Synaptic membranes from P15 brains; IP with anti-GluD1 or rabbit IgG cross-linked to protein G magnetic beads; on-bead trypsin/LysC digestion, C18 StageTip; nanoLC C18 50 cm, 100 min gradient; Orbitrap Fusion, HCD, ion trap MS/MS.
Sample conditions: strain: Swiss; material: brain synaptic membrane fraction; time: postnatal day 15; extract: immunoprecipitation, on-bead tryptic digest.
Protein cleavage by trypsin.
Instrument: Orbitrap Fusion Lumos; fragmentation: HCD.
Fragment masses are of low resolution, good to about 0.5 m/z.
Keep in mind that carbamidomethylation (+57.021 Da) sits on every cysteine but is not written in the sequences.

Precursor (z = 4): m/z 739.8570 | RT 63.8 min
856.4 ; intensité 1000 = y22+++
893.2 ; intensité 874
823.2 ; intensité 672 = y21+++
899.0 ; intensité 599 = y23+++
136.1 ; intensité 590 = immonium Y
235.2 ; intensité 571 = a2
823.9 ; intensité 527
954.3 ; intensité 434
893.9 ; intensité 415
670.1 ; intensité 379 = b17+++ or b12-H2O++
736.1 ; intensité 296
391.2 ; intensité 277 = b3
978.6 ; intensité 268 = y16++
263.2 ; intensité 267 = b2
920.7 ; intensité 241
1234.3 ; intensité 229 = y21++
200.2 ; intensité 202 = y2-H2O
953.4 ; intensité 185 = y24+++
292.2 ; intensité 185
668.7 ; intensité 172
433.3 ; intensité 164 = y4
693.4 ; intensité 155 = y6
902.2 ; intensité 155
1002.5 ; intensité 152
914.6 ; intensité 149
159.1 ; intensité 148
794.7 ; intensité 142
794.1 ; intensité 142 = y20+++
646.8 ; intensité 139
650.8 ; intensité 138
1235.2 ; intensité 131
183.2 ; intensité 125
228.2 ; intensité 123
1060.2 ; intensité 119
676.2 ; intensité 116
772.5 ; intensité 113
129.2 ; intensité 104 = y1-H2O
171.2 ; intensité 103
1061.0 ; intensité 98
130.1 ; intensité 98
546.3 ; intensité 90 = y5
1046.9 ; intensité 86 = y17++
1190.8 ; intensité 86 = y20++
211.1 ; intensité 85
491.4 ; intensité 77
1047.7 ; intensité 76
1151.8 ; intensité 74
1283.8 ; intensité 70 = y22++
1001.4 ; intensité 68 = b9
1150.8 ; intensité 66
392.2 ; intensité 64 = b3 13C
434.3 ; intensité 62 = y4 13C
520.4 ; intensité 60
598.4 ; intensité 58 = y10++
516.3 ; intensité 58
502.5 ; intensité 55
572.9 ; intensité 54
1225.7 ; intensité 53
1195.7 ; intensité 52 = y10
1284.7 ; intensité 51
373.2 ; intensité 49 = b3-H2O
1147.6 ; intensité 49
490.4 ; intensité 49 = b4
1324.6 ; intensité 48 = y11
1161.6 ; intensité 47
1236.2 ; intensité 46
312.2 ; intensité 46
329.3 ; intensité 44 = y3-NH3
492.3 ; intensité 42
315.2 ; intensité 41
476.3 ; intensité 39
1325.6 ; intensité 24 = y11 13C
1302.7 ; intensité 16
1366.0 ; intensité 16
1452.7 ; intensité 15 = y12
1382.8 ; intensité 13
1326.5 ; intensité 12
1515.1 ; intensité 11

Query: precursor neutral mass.
Using (m/z − 1.00728) × 4, the mass is 2955.399 Da.

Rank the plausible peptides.
  VYQVSSAEHMQPFKENMEQFISQAK, 99%

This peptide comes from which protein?
Formin-2 (Fmn2, Q9JL04), residues 1453 to 1477.

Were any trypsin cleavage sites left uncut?
Number missed: 1, directly after K14.

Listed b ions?
b2, b3, b4 and b9.